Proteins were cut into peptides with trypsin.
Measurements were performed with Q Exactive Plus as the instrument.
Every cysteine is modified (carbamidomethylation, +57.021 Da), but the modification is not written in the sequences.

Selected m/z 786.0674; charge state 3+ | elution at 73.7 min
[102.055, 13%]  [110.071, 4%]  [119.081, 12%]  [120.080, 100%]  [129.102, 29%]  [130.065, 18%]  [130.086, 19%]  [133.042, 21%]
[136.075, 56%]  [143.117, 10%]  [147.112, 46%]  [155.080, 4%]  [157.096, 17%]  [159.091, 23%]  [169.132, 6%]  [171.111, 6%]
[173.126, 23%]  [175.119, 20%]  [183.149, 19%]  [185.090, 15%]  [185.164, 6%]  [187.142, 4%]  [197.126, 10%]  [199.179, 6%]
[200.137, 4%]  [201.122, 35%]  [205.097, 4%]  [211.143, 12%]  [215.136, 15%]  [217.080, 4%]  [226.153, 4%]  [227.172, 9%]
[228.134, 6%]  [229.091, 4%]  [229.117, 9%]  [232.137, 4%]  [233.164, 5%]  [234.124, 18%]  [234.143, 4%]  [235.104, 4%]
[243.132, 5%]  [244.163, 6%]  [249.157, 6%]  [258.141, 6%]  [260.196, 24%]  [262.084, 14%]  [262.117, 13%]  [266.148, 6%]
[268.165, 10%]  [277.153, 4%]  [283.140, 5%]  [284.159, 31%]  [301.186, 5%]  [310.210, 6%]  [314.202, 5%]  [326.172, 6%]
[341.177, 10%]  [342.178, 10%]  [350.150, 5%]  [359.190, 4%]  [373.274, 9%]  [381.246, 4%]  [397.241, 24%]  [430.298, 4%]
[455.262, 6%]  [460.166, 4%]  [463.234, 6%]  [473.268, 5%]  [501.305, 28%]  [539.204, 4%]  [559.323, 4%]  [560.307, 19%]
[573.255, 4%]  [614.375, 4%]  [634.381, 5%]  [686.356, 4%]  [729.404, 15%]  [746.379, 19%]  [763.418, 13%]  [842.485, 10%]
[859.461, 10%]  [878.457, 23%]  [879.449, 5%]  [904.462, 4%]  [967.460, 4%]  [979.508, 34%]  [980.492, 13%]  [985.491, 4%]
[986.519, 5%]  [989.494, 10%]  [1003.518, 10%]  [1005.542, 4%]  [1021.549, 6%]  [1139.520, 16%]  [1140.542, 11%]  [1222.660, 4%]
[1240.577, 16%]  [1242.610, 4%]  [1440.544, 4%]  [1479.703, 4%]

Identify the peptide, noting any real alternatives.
{"SPVLYWLSGLTCTDENFIIK": 0.99}

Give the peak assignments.
immonium E 102.055
immonium F 120.080
y1-H2O 129.102
y1-NH3 130.086
immonium C(cam) 133.042
immonium Y 136.075
int(GL-CO) 143.117
y1 147.112
a2 157.096
immonium W 159.091
int(PV-CO) 169.132
int(GL) 171.111
int(LS-CO) 173.126
b2 185.090
y3 2+ 187.142
int(PV) 197.126
int(II-CO) 199.179
int(LS) 201.122
int(LT) 215.136
int(TD) 217.080
int(II) 227.172
int(NF-CO) 234.124
int(LY-CO) 249.157
int(LSG) 258.141
y2 260.196
int(TC) 262.084
int(NF) 262.117
b3-H2O 266.148
int(LY) 277.153
b3 284.159
int(PVL) 310.210
int(YW) 350.150
int(SGLT) 359.190
y3 373.274
b4 397.241
int(TDEN) 460.166
int(PVLY) 473.268
b5 560.307
y5 634.381
b6 746.379
y6 763.418
b7 859.461
y7 878.457
y8 979.508
y16 2+ 980.492
b9-H2O 985.491
b9 1003.518
y9 1139.520
y10 1240.577
y13-H2O 1479.703

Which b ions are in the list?
b2, b3, b4, b5, b6, b7 and b9.

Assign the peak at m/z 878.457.
The peak at m/z 878.457 is the ion y7, which here means the last 7 residues (DENFIIK), charge 1+.

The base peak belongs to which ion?
m/z 120.080 = immonium F; the immonium ion of phenylalanine.